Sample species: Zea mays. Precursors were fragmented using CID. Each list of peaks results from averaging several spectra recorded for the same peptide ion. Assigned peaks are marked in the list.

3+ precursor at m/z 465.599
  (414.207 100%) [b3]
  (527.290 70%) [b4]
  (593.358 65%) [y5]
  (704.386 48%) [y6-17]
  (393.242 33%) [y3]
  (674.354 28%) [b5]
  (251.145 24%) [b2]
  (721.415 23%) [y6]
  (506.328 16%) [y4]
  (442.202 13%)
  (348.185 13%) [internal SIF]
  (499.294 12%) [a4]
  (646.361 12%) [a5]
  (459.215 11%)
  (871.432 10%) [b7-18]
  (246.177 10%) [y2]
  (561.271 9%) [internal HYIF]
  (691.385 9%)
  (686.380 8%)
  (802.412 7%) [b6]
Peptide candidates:
1. IHYIFQSIFVK, probability 0.99
Mods: none
Calculated monoisotopic mass: 1393.7758 Da
Matched intensity: 92%
Bonds covered: 8 of 10
Order taken from the database: I1-H2, V10-K11